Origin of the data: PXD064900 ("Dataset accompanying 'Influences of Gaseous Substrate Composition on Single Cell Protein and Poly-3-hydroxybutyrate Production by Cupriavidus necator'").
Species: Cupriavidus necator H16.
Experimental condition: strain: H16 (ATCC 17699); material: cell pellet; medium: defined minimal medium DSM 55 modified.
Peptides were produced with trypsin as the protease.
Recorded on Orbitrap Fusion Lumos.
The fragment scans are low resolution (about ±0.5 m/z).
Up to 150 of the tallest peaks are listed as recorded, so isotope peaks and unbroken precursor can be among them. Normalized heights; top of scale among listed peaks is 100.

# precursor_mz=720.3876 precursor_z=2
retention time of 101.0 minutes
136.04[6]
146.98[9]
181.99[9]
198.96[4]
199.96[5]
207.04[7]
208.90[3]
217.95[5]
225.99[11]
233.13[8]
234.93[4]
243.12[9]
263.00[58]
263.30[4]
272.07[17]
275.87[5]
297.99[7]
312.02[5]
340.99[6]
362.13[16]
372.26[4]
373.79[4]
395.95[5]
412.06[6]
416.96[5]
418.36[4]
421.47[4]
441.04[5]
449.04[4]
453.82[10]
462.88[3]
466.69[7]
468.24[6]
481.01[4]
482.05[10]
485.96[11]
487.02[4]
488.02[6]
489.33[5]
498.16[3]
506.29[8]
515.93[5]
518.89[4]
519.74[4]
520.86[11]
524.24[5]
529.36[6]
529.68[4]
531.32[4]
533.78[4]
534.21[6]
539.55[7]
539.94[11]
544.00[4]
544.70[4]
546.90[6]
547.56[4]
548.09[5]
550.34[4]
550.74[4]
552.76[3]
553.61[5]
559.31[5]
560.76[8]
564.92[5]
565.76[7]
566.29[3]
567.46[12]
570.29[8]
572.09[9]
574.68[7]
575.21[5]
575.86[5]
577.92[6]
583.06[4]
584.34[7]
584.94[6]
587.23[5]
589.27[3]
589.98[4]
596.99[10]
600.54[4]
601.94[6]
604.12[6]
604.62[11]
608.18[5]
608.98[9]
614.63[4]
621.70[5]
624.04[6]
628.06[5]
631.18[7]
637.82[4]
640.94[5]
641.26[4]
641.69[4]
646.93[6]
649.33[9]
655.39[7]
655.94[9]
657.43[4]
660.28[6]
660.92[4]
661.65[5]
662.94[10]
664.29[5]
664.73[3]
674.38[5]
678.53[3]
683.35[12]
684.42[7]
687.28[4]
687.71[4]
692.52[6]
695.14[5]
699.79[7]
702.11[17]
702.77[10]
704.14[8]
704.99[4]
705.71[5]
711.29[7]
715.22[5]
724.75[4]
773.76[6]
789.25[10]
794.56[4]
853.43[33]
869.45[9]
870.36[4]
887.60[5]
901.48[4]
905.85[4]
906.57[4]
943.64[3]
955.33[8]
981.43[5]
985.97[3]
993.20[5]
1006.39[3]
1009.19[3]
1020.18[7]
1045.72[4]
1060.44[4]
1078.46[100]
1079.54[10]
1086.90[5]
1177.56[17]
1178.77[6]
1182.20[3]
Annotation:
y2+ +PR: 272.07
y5+ +LNA: 570.29
y6+ +L: 683.35
y8+ +GL: 853.43
y10+ +PQ: 1078.46
y10++: 539.94
y11+ +V: 1177.56
y12++ +M(+15.99): 662.94
b2+ +DM(+15.99): 263.00
b3+ +V: 362.13
b5+ +PQ: 587.23
y6+ iso1: 684.42
y10+ iso1: 1079.54
Sequence: DM(+15.99)VPQGLLLNAPR (confidence 0.99)
Molecular formula: C62H106N18O19S
Monoisotopic mass: 1438.7602 Da
Mass error: +0.3 ppm
Share of listed intensity explained: 28%
Backbone bonds with an ion: 7 of 12
Source protein: Acetylornithine aminotransferase (argD, Q0K7C1)
Location: 351-363
Species: Cupriavidus necator
Precursor neutral mass: 1438.761 Da
Stretches of unproven order: P4-Q5, G6-L7, L9-A11, P12-R13